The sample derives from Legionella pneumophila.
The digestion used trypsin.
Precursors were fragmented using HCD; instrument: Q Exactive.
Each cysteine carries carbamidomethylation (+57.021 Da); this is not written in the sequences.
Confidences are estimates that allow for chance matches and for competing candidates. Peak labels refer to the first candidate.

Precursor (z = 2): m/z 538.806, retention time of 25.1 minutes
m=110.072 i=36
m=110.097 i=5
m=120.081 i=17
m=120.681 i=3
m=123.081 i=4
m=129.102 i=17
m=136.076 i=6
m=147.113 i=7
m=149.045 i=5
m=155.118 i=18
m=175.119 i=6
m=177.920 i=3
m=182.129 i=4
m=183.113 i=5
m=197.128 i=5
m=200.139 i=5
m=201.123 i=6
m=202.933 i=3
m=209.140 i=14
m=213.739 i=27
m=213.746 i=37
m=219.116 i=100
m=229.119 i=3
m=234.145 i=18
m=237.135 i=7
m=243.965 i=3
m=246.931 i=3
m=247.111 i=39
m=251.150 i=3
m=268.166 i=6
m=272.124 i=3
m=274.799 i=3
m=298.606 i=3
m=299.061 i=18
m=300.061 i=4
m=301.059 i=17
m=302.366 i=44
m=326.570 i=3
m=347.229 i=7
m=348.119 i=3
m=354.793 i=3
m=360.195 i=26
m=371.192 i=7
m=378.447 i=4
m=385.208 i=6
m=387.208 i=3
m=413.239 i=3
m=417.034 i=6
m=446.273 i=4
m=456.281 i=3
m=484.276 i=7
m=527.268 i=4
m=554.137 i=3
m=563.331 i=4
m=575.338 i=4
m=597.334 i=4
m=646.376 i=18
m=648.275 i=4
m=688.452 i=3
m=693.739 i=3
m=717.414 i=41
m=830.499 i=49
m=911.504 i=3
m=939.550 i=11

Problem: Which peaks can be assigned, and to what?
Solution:
- y_1, 147.113
- y_2, 234.145
- y_3, 347.229
- y_5, 575.338
- y_6, 646.376
- y_7, 717.414
- y_8, 830.499
- b_2, 247.111
- b_3, 360.195
- y_1-H2O, 129.102
- y_9-H2O++, 456.281
- b_2-CH4SO, 183.113
- a_2, 219.116
- internal IS, 201.123
- internal EV, 229.119
- internal AAE, 272.124
- internal AAEV, 371.192
- internal LAAE, 385.208
- internal AEVI, 413.239

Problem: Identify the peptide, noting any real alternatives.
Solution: M[+15.9949]VLAAEVISK, very high